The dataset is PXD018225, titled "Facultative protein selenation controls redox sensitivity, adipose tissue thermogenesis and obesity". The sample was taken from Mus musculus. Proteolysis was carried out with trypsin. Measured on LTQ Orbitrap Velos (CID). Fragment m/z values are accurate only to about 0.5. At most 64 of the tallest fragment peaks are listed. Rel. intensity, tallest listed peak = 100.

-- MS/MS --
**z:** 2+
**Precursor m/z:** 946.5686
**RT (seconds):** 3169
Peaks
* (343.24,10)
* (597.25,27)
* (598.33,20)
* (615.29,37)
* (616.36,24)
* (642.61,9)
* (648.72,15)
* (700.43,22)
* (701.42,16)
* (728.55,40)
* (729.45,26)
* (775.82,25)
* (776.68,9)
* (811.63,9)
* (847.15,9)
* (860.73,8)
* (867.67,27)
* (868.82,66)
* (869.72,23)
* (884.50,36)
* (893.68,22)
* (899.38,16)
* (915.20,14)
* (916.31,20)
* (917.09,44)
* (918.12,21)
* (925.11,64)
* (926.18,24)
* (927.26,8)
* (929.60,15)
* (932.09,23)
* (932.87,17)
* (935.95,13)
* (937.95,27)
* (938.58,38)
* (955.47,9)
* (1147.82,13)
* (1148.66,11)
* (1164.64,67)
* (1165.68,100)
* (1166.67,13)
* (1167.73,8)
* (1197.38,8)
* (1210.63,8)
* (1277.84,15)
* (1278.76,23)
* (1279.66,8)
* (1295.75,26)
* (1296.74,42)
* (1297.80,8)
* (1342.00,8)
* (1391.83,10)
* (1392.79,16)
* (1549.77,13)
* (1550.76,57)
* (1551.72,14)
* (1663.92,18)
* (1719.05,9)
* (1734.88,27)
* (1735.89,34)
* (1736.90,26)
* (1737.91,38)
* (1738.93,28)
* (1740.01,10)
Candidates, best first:
  [+229.1629]-IGTNLPLK[+229.1629]PC[+125.0477]PR: confident, 99%
Modified residues: a TMT 6/10/11-plex tag on the N-terminus, a TMT 6/10/11-plex tag on K8 and N-ethylmaleimide on C10; Molecular formula: C80[13C]8H148N20[15N]2O21S; Matched intensity: 24%; Bond coverage: 7 of 11; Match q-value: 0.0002; From protein: Mitochondrial fission regulator 1-like (Mtfr1l, Q9CWE0); Protein positions: 25-36; Organism: Mus musculus; Observed mass: 1891.123 Da
Fragment matches: y7 (1164.64) | b5 (728.55) | b7 (938.58) | b4 (615.29) | y4 (597.25) | b8 (1295.75) | b8-NH3 (1278.76) | a5 (700.43) | b9 (1392.79) | b8-H2O or y8 (1277.84) | y11 (1549.77) | y9 (1391.83) | b1 (343.24) | b8-NH3 M+1 (1279.66)